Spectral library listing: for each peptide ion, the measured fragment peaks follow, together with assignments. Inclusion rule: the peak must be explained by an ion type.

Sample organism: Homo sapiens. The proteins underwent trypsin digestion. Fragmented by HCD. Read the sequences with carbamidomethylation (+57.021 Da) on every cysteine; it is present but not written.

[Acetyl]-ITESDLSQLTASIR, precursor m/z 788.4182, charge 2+
128.11 999 a1
175.12 98 y1
229.15 313 a2
239.14 405 b2-H2O
257.15 341 b2
368.18 253 b3-H2O
375.24 71 y3
386.20 127 b3
446.27 183 y4
547.32 292 y5
570.25 116 b5-H2O
588.25 409 b5
660.41 235 y6
701.35 85 b6
875.50 763 y8
988.58 285 y9
1103.61 316 y10
1190.64 695 y11
1319.68 775 y12
1420.72 367 y13
Confidence in the match: 99%

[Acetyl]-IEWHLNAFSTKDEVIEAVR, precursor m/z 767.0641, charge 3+
110.07 509 imm. H
120.08 682 imm. F
128.11 959 a1
159.09 449 imm. W
175.12 323 y1
257.15 479 a2
285.15 678 b2
299.17 171 internal-LNA
418.22 269 b6²⁺
474.28 348 y4
529.80 232 y9²⁺
587.35 606 y5
608.29 176 b4
610.33 240 y16³⁺
686.43 299 y6
761.08 371 precursor-H2O³⁺
761.40 359 precursor-NH3³⁺
789.93 456 y14²⁺
807.40 403 b13²⁺
815.47 616 y7
846.45 593 y15²⁺
906.48 419 y16-NH3²⁺
914.98 759 y16²⁺
930.50 999 y8
1008.02 788 y17²⁺
Confidence in the match: 99%

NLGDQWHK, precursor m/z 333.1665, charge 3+
101.07 113 imm. Q
110.07 288 imm. H
129.10 153 y1-H2O
130.09 201 y1-NH3
147.11 399 y1
159.09 179 imm. W
200.14 375 a2
235.63 56 y3²⁺
266.16 120 y2-H2O
284.17 417 y2
291.14 336 y4-NH3²⁺
299.66 166 y4²⁺
301.12 69 internal-GDQ
348.66 53 y5-NH3²⁺
357.17 304 y5²⁺
376.68 61 y6-H2O²⁺
377.17 152 y6-NH3²⁺
385.68 999 y6²⁺
442.23 111 y7²⁺
470.25 194 y3
581.29 150 y4-NH3
598.32 81 y4
713.35 76 y5
770.36 202 y6
Confidence in the match: 99%